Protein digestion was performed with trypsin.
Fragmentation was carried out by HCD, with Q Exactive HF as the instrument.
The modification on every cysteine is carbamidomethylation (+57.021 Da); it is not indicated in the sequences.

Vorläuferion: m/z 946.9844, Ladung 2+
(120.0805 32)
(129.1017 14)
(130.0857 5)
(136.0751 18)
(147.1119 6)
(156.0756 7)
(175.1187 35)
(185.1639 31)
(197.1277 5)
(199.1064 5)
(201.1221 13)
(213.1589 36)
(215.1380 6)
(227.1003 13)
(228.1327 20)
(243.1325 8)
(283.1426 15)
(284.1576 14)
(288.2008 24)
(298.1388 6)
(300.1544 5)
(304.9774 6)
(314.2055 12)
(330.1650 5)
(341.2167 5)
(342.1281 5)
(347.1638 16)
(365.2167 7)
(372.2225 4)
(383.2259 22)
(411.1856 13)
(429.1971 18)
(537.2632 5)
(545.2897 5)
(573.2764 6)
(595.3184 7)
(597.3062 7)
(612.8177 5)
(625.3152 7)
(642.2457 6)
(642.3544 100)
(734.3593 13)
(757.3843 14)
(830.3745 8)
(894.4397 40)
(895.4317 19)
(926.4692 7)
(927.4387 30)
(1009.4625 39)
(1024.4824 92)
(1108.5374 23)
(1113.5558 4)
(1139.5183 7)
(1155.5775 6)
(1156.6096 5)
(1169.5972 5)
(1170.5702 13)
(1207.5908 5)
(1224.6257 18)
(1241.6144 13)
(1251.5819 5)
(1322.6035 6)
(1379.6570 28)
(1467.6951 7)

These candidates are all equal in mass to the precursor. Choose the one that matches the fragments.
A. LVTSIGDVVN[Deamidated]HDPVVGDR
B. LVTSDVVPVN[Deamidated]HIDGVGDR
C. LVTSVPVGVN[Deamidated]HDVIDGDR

A: LVTSIGDVVN[Deamidated]HDPVVGDR. Matched b and y ions by option: 11 for A, 4 for B and 4 for C.

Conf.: confident
Fragment annotation: y1 = 175.12, a2 = 185.16, int(PV) = 197.13, int(VT) = 201.12, b2 = 213.16, b3 = 314.21, y3 = 347.16, b4-18 = 383.23, int(DVVN[Deamidated]) = 429.20, y6 = 642.35, y7 = 757.38, y8 = 894.44, y9 = 1009.46, y10 = 1108.54, y11 = 1207.59, y13 = 1379.66